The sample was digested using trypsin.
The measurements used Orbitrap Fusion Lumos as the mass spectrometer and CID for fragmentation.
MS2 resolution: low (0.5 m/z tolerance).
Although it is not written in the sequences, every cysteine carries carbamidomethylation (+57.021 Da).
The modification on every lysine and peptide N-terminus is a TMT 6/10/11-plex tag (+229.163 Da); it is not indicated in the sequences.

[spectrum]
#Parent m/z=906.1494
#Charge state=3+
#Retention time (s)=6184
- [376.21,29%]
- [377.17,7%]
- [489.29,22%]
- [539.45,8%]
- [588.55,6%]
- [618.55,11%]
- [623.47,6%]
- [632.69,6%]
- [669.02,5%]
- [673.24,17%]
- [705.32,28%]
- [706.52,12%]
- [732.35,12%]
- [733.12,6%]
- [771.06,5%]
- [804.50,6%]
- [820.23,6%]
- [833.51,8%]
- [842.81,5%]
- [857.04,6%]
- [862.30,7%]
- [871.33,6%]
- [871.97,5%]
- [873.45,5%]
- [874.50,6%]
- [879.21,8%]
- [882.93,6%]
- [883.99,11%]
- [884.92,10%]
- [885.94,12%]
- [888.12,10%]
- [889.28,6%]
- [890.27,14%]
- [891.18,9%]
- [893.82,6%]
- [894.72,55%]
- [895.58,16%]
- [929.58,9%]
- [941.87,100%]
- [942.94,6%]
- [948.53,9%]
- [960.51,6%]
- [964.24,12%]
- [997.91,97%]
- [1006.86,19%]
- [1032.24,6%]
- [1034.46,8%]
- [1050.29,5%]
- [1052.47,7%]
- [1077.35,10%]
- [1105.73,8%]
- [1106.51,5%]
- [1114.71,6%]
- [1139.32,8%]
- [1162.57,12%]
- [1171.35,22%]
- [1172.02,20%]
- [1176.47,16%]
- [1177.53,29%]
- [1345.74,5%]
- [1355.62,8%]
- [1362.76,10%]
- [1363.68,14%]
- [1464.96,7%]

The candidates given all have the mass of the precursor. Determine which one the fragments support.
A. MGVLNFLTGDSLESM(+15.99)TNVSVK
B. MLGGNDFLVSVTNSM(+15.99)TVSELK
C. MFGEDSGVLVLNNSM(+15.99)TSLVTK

B = MLGGNDFLVSVTNSM(+15.99)TVSELK. The b and y ions that match come to 5 for A, 14 for B and 3 for C.

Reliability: 99%
What each peak is: y1 (376.21); y2 (489.29); y4 (705.32); y5 (804.50); y7 (1052.47); y12 2+ (771.06); b7 (964.24); b8 (1077.35); b8 2+ (539.45); b9 (1176.47); b11 (1362.76); b12 2+ (732.35); b17 2+ (1006.86); b19 2+ (1114.71); b20 2+ (1171.35); y7-H2O (1034.46); b10-H2O 2+ (623.47); b11-NH3 (1345.74); b17-H2O 2+ (997.91); b19-H2O 2+ (1105.73); y15-H2O 2+ or y15-NH3 2+ (941.87); y1 isotope (377.17); y4 isotope (706.52)